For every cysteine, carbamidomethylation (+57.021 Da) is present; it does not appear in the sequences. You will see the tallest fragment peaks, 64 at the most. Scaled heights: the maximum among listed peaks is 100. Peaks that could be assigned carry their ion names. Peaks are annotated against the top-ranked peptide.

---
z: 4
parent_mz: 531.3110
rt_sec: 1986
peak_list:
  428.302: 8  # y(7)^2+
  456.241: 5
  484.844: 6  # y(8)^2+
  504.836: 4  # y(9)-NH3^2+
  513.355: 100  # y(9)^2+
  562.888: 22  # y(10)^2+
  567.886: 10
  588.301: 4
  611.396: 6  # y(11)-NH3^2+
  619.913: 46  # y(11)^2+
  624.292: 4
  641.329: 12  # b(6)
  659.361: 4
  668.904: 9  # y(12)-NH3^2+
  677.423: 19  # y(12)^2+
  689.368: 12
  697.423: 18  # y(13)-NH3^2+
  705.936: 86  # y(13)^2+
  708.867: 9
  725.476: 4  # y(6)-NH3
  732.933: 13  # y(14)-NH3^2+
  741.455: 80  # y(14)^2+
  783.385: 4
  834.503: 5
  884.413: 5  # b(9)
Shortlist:
1. ILDNGQAGDNVGLLLRGLKR - 0.90
Formula: C91H160N30O28
Monoisotopic mass: 2121.2018 Da
Precursor mass error: +6.1 ppm
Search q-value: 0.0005
Order not shown by the fragments: I1-Q6, L14-R20

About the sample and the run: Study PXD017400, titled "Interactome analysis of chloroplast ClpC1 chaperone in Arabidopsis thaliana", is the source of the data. The biological material was derived from Arabidopsis thaliana. Sample conditions: material: rosette leaf, StrepTactin affinity eluate. The digesting enzyme was trypsin. Instrument of acquisition: Q Exactive.